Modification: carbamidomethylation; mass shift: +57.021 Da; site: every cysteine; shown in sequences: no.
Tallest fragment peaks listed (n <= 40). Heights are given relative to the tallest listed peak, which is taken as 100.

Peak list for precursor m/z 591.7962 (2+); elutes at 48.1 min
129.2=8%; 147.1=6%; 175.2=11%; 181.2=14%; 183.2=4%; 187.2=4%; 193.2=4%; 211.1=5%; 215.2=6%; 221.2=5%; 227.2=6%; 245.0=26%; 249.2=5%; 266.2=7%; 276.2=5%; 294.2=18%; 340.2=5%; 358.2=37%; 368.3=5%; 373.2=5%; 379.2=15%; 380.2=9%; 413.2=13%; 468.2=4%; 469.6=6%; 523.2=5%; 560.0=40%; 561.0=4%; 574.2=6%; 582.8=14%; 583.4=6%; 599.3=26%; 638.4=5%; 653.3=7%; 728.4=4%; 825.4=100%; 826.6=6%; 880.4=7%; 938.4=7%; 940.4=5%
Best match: M(+15.99)PLPEPETPR
Reliability: 99%
Other possibilities: none
Modifications: oxidation on M1
Molecular formula: C51H83N13O17S
Monoisotopic mass: 1181.5751 Da
Precursor error: +2.4 ppm
Explained intensity: 57%
Bonds covered: 6 of 9
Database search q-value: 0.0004
Neutral mass: 1181.578 Da
Residues the ladder does not order: M1-P2, P6-E7, T8-P9
Interpreted peaks: 175.2: y(1); 227.2: b(2)-18; 245.0: b(2); 340.2: b(3)-18; 358.2: b(3); 373.2: y(3); 413.2: y(7)^2; 469.6: y(8)^2; 582.8: precursor-18^2; 599.3: y(5); 653.3: a(6); 728.4: y(6); 825.4: y(7); 826.6: y(7) isotope; 938.4: y(8)

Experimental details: Species of origin: Salmonella phage SPN3US. The study asks whether mass spectrometry can characterise the proteome of the giant Salmonella phage SPN3US during liquid infection of Salmonella Typhimurium. Cultures were infected with phage or mock-infected with buffer and sampled at several time points after infection. Whole-cell proteins were separated by SDS-PAGE and each lane was cut into slices for LC-MS/MS. Sample conditions: material: cells; medium: M9CA medium with glucose. Proteolysis was carried out with trypsin. Instrument = Orbitrap Fusion Lumos. Fragments were measured at unit resolution, so match them within 0.5 m/z.